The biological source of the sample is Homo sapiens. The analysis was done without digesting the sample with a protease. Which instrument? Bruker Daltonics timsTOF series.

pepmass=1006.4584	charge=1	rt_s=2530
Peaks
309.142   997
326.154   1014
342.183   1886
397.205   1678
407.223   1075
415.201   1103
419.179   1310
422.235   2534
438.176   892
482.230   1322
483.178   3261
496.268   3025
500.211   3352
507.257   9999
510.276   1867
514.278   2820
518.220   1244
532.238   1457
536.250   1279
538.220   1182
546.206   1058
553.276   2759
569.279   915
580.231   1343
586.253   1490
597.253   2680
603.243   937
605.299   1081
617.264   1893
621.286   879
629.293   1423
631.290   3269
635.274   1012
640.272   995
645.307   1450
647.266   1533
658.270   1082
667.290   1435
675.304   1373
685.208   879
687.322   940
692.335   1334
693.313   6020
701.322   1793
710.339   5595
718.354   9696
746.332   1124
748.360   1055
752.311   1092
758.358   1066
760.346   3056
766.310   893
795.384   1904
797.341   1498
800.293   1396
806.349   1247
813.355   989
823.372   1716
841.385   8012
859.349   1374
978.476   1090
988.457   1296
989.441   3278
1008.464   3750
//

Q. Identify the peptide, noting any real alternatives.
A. SSNPNPLMF
Reliability: confident, 99%
Other possibilities: none

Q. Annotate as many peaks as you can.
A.
* 342.183 = internal-PLM
* 422.235 = internal-PNPL
* 483.178 = b5-NH3
* 500.211 = b5
* 507.257 = y4
* 553.276 = internal-PNPLM
* 580.231 = b6-NH3
* 597.253 = b6
* 621.286 = y5
* 692.335 = b7-H2O
* 693.313 = b7-NH3
* 701.322 = y6-NH3
* 710.339 = b7
* 718.354 = y6
* 823.372 = b8-H2O
* 841.385 = b8
* 988.457 = p-H2O
* 989.441 = p-NH3